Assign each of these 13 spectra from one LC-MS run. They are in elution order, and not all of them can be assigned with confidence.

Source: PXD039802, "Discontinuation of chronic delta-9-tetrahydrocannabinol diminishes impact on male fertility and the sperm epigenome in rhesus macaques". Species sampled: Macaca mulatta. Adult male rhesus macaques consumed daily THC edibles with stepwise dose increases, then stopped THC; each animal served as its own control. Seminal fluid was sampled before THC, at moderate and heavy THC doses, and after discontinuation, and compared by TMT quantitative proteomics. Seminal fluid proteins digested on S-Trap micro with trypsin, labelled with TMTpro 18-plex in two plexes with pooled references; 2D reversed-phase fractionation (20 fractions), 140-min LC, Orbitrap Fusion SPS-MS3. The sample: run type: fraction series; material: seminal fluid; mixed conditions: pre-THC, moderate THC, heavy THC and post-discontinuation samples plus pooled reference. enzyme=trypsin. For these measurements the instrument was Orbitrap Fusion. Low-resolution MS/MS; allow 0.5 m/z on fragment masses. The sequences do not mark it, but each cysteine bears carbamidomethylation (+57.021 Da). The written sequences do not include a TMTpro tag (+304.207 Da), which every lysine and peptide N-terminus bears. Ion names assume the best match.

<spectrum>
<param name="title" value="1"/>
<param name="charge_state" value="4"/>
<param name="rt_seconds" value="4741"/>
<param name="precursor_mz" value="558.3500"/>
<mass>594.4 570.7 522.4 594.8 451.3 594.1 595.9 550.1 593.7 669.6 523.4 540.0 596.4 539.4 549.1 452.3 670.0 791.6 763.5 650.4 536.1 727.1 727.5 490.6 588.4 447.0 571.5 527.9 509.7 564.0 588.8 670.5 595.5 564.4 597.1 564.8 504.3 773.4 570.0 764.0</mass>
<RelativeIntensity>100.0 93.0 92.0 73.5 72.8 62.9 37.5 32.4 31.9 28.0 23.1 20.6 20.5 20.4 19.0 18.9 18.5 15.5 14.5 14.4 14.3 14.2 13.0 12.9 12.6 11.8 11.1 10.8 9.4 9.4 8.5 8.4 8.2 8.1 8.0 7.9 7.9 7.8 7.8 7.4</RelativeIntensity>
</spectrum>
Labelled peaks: 451.3 = y1, 452.3 = y1 M+1, 504.3 = y2-H2O, 522.4 = y2, 523.4 = y2 M+1, 539.4 = b4^2+, 650.4 = y3, 669.6 = b6^2+, 727.1 = b7^2+
Proposed peptide: LKQVLFDQQAK 95%
Formula: C84[13C]21H175N19[15N]6O26
Calculated mass: 2229.3667 Da

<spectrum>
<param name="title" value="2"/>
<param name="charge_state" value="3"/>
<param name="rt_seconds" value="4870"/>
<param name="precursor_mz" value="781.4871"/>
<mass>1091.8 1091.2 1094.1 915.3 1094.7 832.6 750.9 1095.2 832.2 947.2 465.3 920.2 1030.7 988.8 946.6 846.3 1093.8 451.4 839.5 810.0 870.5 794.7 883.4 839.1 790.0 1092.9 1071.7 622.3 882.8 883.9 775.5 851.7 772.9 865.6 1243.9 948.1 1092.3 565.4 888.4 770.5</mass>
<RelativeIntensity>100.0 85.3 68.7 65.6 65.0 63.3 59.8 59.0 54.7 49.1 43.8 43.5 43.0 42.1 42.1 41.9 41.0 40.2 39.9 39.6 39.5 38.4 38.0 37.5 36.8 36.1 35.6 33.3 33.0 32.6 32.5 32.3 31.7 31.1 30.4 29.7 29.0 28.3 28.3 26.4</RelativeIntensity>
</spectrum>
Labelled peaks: 451.4 = y1, 465.3 = b7^2+, 565.4 = y4^2+, 775.5 = prec-H2O^3+, 865.6 = y2-H2O, 883.4 = y2, 946.6 = b13^2+, 1030.7 = y3, 1243.9 = y5
Proposed peptide: GSPAVNVAVNVFKK 90%
Formula: C89[13C]21H183N21[15N]6O27
Calculated mass: 2341.4303 Da

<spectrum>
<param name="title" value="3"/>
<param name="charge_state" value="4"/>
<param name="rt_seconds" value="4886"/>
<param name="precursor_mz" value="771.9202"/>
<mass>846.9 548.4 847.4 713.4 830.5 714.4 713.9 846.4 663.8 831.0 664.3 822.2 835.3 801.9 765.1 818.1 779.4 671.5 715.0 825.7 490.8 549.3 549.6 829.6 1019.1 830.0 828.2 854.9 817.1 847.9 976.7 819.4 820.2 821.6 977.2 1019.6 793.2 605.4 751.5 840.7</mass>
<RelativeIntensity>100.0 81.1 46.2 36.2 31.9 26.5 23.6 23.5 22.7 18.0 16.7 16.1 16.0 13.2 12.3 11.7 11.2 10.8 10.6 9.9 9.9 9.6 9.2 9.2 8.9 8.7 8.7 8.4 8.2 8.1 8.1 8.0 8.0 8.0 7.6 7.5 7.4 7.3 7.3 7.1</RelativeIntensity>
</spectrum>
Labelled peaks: 490.8 = y3^2+, 548.4 = y2, 549.3 = y2 M+1, 605.4 = b2, 663.8 = b8^2+, 713.4 = b9^2+, 829.6 = b11^2+, 830.5 = y9^2+, 846.9 = b16^3+, 1019.1 = y12^2+
Proposed peptide: YHLGLCYDVMTSCSLKPK 90%
Formula: C119[13C]21H225N27[15N]6O37S3
Calculated mass: 3083.6428 Da

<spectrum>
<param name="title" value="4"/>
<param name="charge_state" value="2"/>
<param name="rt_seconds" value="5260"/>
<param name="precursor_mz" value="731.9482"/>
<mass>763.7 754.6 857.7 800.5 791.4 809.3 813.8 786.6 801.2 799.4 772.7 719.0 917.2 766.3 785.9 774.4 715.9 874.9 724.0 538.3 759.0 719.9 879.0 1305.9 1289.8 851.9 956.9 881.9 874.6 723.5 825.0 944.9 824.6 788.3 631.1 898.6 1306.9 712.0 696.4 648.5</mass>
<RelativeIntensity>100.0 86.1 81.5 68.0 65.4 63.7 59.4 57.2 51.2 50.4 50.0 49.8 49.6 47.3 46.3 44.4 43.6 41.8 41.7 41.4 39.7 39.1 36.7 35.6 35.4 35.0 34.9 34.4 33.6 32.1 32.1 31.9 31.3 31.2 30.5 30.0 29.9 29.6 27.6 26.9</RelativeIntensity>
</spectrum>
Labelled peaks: 538.3 = y2, 799.4 = y4, 898.6 = y5
Proposed peptide: FLVFNSK 30%; or TTFGLTSK 5%; or other 65%

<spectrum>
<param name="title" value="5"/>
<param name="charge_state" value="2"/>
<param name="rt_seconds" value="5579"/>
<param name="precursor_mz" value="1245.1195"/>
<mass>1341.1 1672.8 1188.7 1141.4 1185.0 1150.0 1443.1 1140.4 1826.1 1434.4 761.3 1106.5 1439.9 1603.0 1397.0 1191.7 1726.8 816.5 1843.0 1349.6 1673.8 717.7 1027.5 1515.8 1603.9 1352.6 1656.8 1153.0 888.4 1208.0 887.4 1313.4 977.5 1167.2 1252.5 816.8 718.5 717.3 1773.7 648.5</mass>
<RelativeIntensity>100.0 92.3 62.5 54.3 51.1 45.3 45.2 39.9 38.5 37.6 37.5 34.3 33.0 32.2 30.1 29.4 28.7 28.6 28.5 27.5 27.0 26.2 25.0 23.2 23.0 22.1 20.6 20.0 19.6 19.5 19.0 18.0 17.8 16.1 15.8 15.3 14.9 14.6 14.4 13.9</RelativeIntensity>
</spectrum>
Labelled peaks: none
Proposed peptide: unidentified

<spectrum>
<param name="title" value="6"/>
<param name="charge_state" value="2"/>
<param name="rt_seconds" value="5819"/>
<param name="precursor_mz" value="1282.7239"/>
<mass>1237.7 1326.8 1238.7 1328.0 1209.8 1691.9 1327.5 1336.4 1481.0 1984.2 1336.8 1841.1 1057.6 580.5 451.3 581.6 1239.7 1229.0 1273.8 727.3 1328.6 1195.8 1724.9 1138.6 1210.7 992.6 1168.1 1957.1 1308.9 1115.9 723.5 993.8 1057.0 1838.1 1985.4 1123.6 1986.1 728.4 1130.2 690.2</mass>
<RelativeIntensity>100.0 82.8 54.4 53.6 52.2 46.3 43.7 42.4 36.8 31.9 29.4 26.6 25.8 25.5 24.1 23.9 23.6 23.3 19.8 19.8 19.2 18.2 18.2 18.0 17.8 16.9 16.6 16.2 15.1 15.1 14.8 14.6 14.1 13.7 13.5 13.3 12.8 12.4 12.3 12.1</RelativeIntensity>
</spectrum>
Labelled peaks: 451.3 = y1, 580.5 = y2, 723.5 = b3, 727.3 = y3, 992.6 = b15^2+, 1115.9 = y6, 1138.6 = b8, 1237.7 = b9, 1238.7 = b9 M+1, 1308.9 = y8-H2O, 1326.8 = y8, 1841.1 = y14, 1984.2 = b15
Proposed peptide: YVRPGGGFVPNFQLFEK with an M+1 precursor 90%
Formula: C110[13C]14H185N25[15N]4O29
Calculated mass: 2562.4244 Da

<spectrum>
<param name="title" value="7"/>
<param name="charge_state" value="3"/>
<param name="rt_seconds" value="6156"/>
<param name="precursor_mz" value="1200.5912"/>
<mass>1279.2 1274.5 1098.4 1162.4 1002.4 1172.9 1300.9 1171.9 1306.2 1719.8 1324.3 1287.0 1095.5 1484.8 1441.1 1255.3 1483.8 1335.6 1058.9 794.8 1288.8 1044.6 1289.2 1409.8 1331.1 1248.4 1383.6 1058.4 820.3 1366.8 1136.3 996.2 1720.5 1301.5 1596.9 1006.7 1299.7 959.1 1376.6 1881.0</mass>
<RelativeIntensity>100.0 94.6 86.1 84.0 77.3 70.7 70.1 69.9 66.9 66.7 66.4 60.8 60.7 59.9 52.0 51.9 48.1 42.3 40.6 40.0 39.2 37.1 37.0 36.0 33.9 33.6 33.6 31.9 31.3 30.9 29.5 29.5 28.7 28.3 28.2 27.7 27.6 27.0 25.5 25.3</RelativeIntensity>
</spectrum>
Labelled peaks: none
Proposed peptide: no confident match

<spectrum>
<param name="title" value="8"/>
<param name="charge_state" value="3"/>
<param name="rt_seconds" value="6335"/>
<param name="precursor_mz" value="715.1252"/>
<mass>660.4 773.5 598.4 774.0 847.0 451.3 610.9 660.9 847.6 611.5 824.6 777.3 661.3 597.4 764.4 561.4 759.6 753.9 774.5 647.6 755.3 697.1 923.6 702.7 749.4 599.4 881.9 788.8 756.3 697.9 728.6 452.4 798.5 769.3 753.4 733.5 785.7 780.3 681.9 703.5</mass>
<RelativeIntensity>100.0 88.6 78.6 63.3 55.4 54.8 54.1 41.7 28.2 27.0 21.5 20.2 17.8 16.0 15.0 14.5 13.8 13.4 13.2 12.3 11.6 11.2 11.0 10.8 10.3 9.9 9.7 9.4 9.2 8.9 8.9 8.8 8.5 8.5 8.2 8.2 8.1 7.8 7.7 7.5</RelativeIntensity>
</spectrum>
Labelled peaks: 451.3 = y1, 452.4 = y1 M+1, 561.4 = b8^2+, 598.4 = y2, 599.4 = y2 M+1, 610.9 = b9^2+, 660.4 = b10^2+, 697.1 = y10^2+, 733.5 = b4-H2O, 773.5 = b12^2+, 824.6 = y4, 847.0 = b13^2+, 923.6 = y5
Proposed peptide: VLHPLEGAVVIIFK 75%; or other 25%

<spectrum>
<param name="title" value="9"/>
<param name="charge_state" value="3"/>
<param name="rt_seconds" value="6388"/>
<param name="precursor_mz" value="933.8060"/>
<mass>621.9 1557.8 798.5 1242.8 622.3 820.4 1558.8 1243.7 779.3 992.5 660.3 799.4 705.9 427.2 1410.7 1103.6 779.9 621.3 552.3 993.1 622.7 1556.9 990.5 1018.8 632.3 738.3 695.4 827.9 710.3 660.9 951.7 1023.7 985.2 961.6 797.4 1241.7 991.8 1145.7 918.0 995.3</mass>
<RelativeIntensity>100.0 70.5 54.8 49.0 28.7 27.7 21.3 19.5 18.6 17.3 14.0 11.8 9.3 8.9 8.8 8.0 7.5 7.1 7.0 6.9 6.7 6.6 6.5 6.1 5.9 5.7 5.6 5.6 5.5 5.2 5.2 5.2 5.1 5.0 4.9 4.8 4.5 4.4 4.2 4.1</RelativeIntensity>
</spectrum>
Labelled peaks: 621.9 = y8^2+, 632.3 = b8^2+, 695.4 = y9^2+, 705.9 = b9^2+, 779.3 = b10^2+, 798.5 = y4, 799.4 = y4 M+1, 820.4 = b5, 827.9 = b11^2+, 961.6 = y5, 990.5 = y13^2+, 992.5 = b14-H2O^2+, 1103.6 = b7, 1145.7 = y7, 1242.8 = y8, 1243.7 = y8 M+1, 1410.7 = b9, 1557.8 = b10, 1558.8 = b10 M+1
Proposed peptide: AQMGQPWCFFPPSYPSYK 90%
Formula: C120[13C]14H189N25[15N]4O32S2
Calculated mass: 2798.3846 Da

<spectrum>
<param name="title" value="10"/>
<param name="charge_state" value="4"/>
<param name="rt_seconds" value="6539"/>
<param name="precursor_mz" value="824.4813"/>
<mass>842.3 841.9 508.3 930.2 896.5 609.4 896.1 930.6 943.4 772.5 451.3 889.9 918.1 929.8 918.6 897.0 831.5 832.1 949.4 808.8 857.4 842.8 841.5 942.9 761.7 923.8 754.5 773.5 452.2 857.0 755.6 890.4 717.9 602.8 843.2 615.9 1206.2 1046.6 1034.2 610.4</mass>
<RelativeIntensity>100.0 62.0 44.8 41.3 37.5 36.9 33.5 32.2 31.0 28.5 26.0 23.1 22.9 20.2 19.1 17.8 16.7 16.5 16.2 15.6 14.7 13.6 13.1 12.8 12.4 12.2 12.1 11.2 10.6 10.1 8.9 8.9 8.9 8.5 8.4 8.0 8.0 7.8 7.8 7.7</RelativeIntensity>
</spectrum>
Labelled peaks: 451.3 = y1, 452.2 = y1 M+1, 602.8 = y5^2+, 772.5 = b5-NH3, 773.5 = b5-NH3 M+1, 918.1 = y10^2+
Proposed peptide: TAALQNVNISGSFELQLYTGKK 60%; or other 40%

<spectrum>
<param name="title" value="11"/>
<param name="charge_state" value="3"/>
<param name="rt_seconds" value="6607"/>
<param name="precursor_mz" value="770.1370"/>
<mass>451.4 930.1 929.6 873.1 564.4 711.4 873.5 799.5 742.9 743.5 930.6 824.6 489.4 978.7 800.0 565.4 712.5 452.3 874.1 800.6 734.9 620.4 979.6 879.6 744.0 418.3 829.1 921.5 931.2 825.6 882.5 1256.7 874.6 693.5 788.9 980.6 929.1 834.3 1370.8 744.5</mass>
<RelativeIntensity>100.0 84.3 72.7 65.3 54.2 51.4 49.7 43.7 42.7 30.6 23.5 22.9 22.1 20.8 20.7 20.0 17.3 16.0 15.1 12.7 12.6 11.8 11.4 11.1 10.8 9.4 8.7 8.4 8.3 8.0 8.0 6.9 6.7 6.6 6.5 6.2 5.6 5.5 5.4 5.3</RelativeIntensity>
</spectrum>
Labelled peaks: 418.3 = b1, 451.4 = y1, 452.3 = y1 M+1, 489.4 = b2, 564.4 = y2, 565.4 = y2 M+1, 693.5 = y3-H2O, 711.4 = y3, 712.5 = y3 M+1, 742.9 = b12^2+, 799.5 = b13^2+, 824.6 = y4, 825.6 = y4 M+1, 873.1 = b14^2+, 879.6 = b6, 929.6 = b15^2+, 978.7 = b7, 979.6 = b7 M+1
Proposed peptide: IAPPPVVSSGQFLFIK 99%
Formula: C99[13C]14H180N20[15N]4O26
Calculated mass: 2307.3852 Da
Protein: Neuropilin (NRP1, F7HHM6)
Residues: 107-122

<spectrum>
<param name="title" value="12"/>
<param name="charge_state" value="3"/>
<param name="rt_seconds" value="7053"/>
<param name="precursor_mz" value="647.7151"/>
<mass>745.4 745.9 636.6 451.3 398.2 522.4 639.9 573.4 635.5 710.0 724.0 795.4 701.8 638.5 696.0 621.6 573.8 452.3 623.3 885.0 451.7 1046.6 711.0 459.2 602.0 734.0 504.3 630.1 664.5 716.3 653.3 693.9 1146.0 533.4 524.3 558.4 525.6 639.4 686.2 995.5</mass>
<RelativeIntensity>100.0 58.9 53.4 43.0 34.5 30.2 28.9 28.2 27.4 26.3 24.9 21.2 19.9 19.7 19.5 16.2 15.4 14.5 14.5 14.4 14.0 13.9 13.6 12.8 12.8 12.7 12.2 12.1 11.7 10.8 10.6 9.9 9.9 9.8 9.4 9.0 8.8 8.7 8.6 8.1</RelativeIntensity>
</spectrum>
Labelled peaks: none
Proposed peptide: no confident match

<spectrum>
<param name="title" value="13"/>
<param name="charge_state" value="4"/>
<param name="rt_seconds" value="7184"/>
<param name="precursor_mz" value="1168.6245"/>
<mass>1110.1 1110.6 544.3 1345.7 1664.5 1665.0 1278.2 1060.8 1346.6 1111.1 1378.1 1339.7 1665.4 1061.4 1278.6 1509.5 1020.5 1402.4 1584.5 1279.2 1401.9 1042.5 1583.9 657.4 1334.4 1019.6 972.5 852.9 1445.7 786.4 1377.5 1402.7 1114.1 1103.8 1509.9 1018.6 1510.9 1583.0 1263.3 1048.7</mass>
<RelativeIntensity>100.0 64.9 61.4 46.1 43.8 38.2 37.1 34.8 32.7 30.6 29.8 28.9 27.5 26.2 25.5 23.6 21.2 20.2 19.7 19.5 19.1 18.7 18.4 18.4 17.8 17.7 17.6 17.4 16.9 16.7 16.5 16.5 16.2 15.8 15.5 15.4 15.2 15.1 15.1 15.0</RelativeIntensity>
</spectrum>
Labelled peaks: 544.3 = y5, 657.4 = y6, 786.4 = y7, 972.5 = y9, 1019.6 = b13^2+, 1048.7 = b7, 1103.8 = y26^3+, 1278.2 = b18^2+, 1345.7 = y12, 1346.6 = y12 M+1, 1509.5 = b22-H2O^2+
Proposed peptide: GFIIAEIVESKEIMASEVFVSFQYPEFSVELPNTGR 90%
Formula: C203[13C]14H334N44[15N]4O63S
Calculated mass: 4670.4479 Da